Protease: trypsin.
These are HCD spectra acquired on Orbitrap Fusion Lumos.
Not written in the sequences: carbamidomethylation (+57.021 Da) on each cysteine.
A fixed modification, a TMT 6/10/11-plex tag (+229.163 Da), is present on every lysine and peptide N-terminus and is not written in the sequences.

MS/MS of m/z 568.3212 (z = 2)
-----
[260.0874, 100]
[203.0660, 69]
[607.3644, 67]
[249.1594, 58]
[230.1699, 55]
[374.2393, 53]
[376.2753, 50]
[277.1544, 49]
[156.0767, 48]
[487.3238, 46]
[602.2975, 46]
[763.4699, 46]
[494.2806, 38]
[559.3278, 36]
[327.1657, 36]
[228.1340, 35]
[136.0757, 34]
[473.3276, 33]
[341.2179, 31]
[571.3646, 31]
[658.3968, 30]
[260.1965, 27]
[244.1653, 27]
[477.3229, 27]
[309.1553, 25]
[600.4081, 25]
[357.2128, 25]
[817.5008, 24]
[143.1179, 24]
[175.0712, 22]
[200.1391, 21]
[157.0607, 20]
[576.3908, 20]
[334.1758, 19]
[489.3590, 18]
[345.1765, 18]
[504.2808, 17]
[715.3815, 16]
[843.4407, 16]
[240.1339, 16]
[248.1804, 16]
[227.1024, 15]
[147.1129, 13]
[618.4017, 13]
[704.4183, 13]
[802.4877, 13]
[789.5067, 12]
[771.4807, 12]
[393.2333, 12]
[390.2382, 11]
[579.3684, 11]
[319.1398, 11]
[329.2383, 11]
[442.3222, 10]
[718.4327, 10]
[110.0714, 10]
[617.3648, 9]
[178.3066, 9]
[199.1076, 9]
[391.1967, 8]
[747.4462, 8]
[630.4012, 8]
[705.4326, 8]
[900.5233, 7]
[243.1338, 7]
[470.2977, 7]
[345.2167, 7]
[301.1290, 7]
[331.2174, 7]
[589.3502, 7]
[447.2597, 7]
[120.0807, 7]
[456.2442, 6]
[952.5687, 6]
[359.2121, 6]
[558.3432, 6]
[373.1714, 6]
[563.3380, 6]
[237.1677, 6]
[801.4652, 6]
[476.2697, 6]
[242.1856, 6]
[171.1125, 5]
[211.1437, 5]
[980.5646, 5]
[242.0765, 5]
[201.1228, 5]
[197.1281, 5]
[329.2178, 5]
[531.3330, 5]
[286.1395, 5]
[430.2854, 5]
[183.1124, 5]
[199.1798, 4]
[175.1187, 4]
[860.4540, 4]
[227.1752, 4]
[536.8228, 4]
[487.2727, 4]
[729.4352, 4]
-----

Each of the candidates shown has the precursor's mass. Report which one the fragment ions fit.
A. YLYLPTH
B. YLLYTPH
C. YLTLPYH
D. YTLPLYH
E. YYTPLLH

D, sequence YTLPLYH.

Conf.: confident
Marked peaks: b3 607.36 | whole tag 230.17 | y1 156.08 | b2 494.28 | immonium Y 136.08 | b5 817.50 | b4 704.42 | a5 789.51 | b1 393.23 | a3 579.37 | y2 319.14 | immonium H 110.07 | y2-H2O 301.13 | b3-H2O 589.35 | a6 952.57 | b2-H2O 476.27 | b6 980.56